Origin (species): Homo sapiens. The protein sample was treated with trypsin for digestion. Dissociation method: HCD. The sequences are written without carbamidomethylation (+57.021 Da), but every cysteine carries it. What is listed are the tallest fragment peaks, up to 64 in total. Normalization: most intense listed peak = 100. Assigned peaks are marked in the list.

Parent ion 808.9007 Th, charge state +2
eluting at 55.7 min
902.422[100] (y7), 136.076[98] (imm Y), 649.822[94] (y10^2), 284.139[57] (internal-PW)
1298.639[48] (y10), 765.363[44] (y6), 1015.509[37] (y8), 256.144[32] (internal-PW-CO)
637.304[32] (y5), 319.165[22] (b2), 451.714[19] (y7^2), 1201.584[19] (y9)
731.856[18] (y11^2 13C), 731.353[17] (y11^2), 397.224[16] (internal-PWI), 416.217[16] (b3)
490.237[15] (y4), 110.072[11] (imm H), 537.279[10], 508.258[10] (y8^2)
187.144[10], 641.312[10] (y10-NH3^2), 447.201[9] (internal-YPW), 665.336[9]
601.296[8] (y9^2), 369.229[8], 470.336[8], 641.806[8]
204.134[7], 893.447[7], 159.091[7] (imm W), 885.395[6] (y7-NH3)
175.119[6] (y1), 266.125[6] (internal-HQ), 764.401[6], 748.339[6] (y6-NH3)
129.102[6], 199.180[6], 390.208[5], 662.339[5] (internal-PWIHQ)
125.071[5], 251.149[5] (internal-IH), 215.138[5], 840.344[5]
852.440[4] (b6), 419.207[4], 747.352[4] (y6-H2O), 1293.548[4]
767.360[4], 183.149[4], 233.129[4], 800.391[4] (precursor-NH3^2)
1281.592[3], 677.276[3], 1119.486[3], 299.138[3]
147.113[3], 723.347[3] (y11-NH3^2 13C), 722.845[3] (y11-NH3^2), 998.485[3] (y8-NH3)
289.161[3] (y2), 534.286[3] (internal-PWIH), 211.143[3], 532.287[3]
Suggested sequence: [Acetyl]-LYPWIHQFSNNR [99%]
Formula: C76H105N21O19
Monoisotopic mass: 1615.7896 Da
Precursor error: -1.7 ppm
Bonds covered: 10 of 11
Protein's organism: Homo sapiens